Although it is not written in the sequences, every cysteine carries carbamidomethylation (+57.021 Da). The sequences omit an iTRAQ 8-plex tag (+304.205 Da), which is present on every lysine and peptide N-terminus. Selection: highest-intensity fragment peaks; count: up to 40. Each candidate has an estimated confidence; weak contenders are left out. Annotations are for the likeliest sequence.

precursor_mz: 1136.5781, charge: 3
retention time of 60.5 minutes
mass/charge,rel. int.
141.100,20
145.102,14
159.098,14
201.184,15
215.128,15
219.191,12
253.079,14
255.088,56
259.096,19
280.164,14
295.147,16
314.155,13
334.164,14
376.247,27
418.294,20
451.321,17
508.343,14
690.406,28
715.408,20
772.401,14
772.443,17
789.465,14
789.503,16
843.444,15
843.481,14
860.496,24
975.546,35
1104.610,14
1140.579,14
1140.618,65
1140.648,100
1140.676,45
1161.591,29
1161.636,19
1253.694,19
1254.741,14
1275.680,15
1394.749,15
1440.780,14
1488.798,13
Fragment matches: y3++ (159.098); y7+ (715.408); y8+ (772.443); y9+ (843.481); y12+ (1140.648); b1+ (376.247); b4+ (690.406); b5+ (789.465); b7+ (975.546); b9+ (1161.591); b12+ (1488.798)
Match: ALSNVADEGLLTEGFFWIPSLAGPTTVAAR
How sure: probable, 90%
Molecular formula: C149[13C]7H243N38[15N]O46 | Precursor error: -28.0 ppm | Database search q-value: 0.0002 | Precursor neutral mass: 3406.712 Da | Order not shown by the fragments: L2-N4, A6-D7, E8-G9, L10-T12, E13-I18, P19-L21, P24-V27, A28-R30

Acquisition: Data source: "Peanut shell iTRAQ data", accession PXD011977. The biological material was derived from Arachis hypogaea. Sample details: run type: fraction series; material: shell; extract: high-pH reversed-phase peptide fraction; itraq channels: mixed treatment conditions. The peptides result from digestion with trypsin. The peptides were measured on TripleTOF 5600.